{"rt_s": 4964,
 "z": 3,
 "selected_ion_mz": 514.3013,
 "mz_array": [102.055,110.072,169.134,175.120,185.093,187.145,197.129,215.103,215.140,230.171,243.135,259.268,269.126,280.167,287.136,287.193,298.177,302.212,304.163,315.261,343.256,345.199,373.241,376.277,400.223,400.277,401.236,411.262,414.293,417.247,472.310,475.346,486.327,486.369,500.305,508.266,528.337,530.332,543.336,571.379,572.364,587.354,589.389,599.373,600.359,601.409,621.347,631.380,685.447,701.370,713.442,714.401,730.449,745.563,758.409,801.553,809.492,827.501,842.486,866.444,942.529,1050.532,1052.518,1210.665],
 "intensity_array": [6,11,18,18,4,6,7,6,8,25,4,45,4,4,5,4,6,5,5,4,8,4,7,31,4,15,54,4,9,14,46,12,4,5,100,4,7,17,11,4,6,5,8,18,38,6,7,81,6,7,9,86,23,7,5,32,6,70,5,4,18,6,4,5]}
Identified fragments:
* 500.305 = b(3)+
* 714.401 = b(5)+
* 631.380 = y(5)+
* 827.501 = y(7)+
* 401.236 = b(2)+
* 472.310 = a(3)+
* 230.171 = tag ion
* 730.449 = y(6)+
* 599.373 = b(4)+
* 169.134 = internal-PV-CO
* 942.529 = y(8)+
* 175.120 = y(1)+
* 530.332 = y(4)+
* 417.247 = y(3)+
* 215.140 = internal-TL
* 373.241 = a(2)+
* 197.129 = internal-PV
* 187.145 = internal-TL-CO
* 298.177 = internal-PVT
* 215.103 = internal-VD
* 102.055 = immonium E
* 809.492 = y(7)-H2O+
* 287.136 = y(2)-NH3+
* 304.163 = y(2)+
* 287.193 = b(1)+
* 280.167 = internal-PVT-H2O
* 243.135 = internal-IE
* 571.379 = a(4)+
* 400.223 = y(3)-NH3+
* 411.262 = internal-PVTL
Top hit: [TMT6plex]-GNVVDPVTLIER
P(correct): 0.99
Close rivals: n/a
Modified residues: a TMT 6/10/11-plex tag on the N-terminus
Elemental formula: C65[13C]4H118N17[15N]O21
Calculated monoisotopic mass: 1539.8823 Da
Intensity explained: 66%
Bonds covered: 11 of 11
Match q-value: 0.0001
From protein: Methionine--tRNA ligase (metG, P37465)
Precursor neutral mass: 1539.882 Da

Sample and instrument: Source organism: Bacillus subtilis PY79. Sample conditions: strain: PY79; material: mature spores; extract: high pH reversed-phase peptide fraction; fraction: 3. The proteins were cleaved with trypsin. Spectra from Orbitrap Fusion.